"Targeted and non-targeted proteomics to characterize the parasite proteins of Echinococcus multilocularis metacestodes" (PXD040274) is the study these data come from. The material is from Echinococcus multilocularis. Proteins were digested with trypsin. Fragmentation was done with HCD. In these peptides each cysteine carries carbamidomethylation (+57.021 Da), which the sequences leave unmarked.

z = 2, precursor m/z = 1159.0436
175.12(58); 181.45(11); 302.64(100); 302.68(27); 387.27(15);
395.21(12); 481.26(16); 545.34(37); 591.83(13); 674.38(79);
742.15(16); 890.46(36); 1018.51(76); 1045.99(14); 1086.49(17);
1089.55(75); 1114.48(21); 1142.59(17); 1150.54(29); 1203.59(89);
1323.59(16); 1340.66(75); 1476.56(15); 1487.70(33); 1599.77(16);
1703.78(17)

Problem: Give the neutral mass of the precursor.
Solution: The neutral mass is 2316.073 Da, from (m/z − 1.00728) × 2.

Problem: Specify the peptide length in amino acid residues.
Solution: Its length is 23 residues.

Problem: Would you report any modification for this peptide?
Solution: Modifications to report: none.

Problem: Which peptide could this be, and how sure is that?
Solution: AGVNNSASEFHNAGATDESALVR, 99%

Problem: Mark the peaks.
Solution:
* 175.12 = y1
* 387.27 = y3
* 545.34 = y5
* 674.38 = y6
* 890.46 = y8
* 1018.51 = y10
* 1089.55 = y11
* 1203.59 = y12
* 1340.66 = y13
* 1487.70 = y14
* 1703.78 = y16
* 1114.48 = b11
* 1599.77 = y15-NH3
* 1086.49 = y21-NH3^2
* 1150.54 = precursor-NH3^2

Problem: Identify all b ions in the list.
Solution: b11.